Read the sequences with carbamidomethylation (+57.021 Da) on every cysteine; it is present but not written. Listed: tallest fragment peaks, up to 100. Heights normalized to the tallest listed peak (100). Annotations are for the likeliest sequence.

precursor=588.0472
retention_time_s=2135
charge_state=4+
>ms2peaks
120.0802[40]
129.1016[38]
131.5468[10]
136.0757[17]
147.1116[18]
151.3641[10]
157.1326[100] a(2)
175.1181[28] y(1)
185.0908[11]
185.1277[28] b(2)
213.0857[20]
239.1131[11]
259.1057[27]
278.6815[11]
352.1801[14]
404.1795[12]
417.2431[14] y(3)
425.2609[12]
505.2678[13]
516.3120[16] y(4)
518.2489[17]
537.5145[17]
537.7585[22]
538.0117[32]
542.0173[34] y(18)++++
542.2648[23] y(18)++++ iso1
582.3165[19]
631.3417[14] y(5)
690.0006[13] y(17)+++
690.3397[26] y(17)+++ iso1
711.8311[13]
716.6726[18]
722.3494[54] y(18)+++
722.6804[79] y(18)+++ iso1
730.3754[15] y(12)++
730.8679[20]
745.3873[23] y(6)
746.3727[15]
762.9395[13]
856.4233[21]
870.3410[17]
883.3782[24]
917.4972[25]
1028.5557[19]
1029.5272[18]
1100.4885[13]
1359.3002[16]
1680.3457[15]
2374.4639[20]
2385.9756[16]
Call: AIPDLENHTLDQEKNDVIER (90%)
Elemental formula: C99H161N29O37 | Calculated mass: 2348.1608 Da | Precursor error: -0.5 ppm | Matched intensity: 42% | Protein match: Chromo domain-containing protein cec-4 (cec-4, Q19972) | Protein positions: 213-232 | Neutral mass: 2348.160 Da | Order taken from the database: A1-I2, D4-H8, T9-K14, I18-E19

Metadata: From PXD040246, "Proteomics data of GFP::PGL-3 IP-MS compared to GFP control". Material from Caenorhabditis elegans was analysed. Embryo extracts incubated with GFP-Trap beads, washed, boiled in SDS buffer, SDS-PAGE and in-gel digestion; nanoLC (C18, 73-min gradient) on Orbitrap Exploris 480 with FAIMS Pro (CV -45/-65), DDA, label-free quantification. The sample: material: embryos; treatment: heat stress (26 °C); extract: GFP-Trap immunoprecipitation. The peptides result from digestion with trypsin. Instrument: Orbitrap Exploris 480, HCD.